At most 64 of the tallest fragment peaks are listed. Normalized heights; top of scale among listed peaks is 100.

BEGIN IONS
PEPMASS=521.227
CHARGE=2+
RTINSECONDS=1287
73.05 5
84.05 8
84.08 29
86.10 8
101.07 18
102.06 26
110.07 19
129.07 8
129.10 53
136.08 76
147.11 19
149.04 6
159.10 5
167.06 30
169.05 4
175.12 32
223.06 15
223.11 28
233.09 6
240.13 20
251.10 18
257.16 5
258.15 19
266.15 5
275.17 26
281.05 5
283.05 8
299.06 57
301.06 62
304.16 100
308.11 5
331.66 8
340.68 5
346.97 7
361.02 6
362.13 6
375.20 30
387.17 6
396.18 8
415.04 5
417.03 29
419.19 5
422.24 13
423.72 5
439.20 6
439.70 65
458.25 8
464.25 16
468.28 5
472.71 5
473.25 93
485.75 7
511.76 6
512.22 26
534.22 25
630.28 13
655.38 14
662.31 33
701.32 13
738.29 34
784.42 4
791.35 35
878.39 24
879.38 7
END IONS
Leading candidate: YSEKDDER, 99%
PTMs: none | Formula: C42H64N12O19 | Intensity explained: 49% | Bond coverage: 7 of 7 | Protein match: Soluble calcium-activated nucleotidase 1 (CANT1, Q8WVQ1) | Position in protein: 307-314 | Taxon: Homo sapiens
Peaks accounted for: 175.12 y1+, 304.16 y2+, 419.19 y3+, 534.22 y4+, 662.31 y5+, 331.66 y5++, 791.35 y6+, 396.18 y6++, 878.39 y7+, 439.70 y7++, 251.10 b2+, 738.29 b6+, 387.17 y6-H2O++, 233.09 b2-H2O+, 362.13 b3-H2O+, 223.11 a2+, 512.22 precursor-H2O++, 240.13 internal EK-H2O, 258.15 internal EK, 84.05 Imm-E-H2O, 84.08 Imm-K-NH3, 102.06 Imm-E, 136.08 Imm-Y

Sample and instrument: Origin (species): Homo sapiens. Sample conditions: material: glioblastoma cell line cells. The peptide ions were fragmented by HCD.